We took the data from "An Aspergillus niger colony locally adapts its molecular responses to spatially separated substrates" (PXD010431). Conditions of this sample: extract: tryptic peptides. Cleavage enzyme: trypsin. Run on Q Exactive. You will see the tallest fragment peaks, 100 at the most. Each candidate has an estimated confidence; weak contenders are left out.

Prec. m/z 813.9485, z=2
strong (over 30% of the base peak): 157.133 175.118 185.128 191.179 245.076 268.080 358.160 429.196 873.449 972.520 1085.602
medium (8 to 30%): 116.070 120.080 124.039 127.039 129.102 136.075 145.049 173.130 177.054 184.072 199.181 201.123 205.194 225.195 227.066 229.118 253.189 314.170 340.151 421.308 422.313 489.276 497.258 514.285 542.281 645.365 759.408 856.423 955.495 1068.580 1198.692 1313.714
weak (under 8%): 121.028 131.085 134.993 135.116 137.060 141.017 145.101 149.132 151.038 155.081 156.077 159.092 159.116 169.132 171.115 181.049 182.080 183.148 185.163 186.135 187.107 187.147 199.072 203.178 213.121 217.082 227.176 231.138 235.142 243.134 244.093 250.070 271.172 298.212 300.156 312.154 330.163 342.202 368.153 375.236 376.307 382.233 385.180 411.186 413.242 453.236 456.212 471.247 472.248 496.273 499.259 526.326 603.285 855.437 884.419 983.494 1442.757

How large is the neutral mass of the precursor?
Applying (m/z − 1.00728) × 2 yields 1625.882 Da.

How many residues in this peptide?
Residues: 15.

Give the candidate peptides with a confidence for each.
- ALEDILVNNGVNSIR	high, 99%

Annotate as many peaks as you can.
175.118 is y1 | 375.236 is y3 | 489.276 is y4 | 645.365 is y6 | 759.408 is y7 | 873.449 is y8 | 972.520 is y9 | 1085.602 is y10 | 1198.692 is y11 | 1313.714 is y12 | 1442.757 is y13 | 185.128 is b2 | 314.170 is b3 | 429.196 is b4 | 542.281 is b5 | 271.172 is y2-NH3 | 472.248 is y4-NH3 | 855.437 is y8-H2O | 856.423 is y8-NH3 | 955.495 is y9-NH3 | 1068.580 is y10-NH3 | 411.186 is b4-H2O | 157.133 is a2 | 514.285 is a5 | 173.130 is SI-CO internal | 199.181 is IL-CO internal | 201.123 is SI internal | 217.082 is ED-CO internal | 227.066 is ED-H2O internal | 227.176 is IL internal | 229.118 is DI internal | 243.134 is LE internal | 245.076 is ED internal | 340.151 is LED-H2O internal | 342.202 is DIL internal | 358.160 is LED internal | 385.180 is VNNG internal